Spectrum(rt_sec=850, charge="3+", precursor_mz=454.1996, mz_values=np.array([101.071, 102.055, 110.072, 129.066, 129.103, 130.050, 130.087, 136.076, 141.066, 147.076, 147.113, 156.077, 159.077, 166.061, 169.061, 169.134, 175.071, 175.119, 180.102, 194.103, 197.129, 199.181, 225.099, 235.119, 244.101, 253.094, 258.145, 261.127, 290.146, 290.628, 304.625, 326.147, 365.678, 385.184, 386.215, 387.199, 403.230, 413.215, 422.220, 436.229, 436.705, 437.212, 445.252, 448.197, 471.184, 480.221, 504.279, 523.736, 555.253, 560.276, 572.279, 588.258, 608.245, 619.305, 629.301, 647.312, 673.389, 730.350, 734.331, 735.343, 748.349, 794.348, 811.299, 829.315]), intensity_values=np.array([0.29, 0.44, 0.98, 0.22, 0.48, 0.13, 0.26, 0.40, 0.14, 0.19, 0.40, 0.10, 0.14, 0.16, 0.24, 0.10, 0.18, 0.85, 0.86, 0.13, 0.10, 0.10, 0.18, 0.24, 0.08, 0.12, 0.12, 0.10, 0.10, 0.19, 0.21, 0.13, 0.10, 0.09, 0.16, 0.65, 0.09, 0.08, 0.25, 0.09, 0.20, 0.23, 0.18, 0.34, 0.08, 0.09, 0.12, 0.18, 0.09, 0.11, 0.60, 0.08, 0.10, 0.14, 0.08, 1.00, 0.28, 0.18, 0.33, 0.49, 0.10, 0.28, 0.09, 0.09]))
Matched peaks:
101.071 a1
110.072 immonium H
136.076 immonium Y
147.076 int. SS-28
169.061 b2-17
175.071 int. SS
175.119 y1
194.103 y3^2
225.099 int. SH
290.146 y2
304.625 b6-18^2
387.199 y3
436.705 y7^2
448.197 p-18^3
471.184 b5-18
480.221 y8^2
523.736 y9^2
555.253 y5-17
572.279 y5
588.258 y10^2
608.245 b6-18
735.343 y6
829.315 b8-17
Ranking:
- QGQ[Deamidated]SSHYGQPDR (90%)
- Q[Deamidated]GQSSHYGQPDR (10%)
The site of the modification is ambiguous.
Monoisotopic mass: 1359.5804 Da
Precursor mass error: -2.5 ppm
Explained intensity: 44%
Species: Homo sapiens
Observed mass: 1359.577 Da

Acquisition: Biological source: Homo sapiens. Conditions of this sample: material: saliva; clinical group: healthy; fraction: 4. Protease used: trypsin. Fragmentation by HCD.